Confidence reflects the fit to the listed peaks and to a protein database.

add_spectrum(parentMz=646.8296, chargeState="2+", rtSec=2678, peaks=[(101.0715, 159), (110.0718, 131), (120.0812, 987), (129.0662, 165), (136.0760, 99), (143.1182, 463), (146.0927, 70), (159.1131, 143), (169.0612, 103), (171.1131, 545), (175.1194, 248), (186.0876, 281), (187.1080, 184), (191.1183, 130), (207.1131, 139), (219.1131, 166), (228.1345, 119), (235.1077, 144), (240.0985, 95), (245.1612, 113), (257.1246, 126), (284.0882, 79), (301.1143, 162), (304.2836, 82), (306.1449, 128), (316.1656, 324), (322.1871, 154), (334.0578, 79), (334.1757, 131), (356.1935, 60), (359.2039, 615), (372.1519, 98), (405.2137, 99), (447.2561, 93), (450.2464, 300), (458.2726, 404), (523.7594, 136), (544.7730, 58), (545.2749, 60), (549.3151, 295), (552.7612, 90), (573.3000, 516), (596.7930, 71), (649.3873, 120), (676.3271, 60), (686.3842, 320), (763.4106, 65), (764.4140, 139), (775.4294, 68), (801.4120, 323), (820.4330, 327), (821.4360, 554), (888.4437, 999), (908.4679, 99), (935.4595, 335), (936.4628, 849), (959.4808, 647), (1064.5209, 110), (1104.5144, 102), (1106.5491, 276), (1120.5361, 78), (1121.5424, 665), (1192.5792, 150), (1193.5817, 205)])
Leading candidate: VSFASDIDVPSR - confident
Mods: none; Error: +3.0 ppm; Matched intensity: 48%; Backbone bonds with an ion: 10 of 11; Observed mass: 1291.645 Da
Matched peaks:
120.08 → Imm-F
159.11 → a2
175.12 → y1
187.11 → b2
191.12 → internal FA-28
207.11 → internal SF-28
219.11 → internal FA
235.11 → internal SF
306.14 → internal SFA
316.17 → b3-18
334.18 → b3
359.20 → y3
405.21 → b4
458.27 → y4
544.77 → y10-18^2
545.27 → y10-18^2 13C
573.30 → y5
686.38 → y6
801.41 → y7
888.44 → y8
959.48 → y9
1106.55 → y10
1193.58 → y11

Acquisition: Taxonomy: Homo sapiens. The sample: strain: U2OS; material: cells; method: Q Exactive HF; fraction: F3. Digestion of the proteins employed trypsin. Precursors were fragmented using HCD.